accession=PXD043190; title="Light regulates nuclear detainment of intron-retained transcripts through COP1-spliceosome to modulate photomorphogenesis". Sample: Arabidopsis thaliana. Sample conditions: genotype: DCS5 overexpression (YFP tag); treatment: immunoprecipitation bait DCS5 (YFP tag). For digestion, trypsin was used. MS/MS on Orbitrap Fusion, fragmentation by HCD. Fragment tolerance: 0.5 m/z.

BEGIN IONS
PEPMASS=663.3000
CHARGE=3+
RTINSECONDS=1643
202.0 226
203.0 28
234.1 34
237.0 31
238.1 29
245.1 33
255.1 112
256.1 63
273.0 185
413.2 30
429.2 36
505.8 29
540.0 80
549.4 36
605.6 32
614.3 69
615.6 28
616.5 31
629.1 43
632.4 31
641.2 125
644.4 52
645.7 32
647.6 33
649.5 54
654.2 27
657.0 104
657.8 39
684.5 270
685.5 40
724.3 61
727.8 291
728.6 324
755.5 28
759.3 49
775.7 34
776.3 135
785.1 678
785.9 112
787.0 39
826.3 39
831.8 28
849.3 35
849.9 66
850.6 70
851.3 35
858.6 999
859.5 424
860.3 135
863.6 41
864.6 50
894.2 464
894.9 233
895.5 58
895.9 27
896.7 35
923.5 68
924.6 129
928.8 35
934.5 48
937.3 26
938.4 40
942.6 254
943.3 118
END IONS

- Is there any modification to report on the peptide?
  Negative.

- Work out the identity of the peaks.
  826.3: y7+, 923.5: y8+ +P, 540.0: y9++ +R, 641.2: y11++ +SN, 684.5: y12++ +S, 727.8: y13++ +S, 785.1: y14++ +N, 858.6: y15++ +F, 894.2: y16++ +A, 202.0: b2+ +NS, 273.0: b3+ +A, 785.9: b15++, 255.1: b3-H2O+, 245.1: a3+

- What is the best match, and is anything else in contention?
  NSAFNSSSNRPAYSSQDR
Conf.: 99%
Could also be: nothing close

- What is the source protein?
  Villin-2 (VLN2, O81644), residues 765 to 782; it is shared, with other genes numbering 3.

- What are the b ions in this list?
  b2, b3 and b15.

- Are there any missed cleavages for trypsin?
  It has none.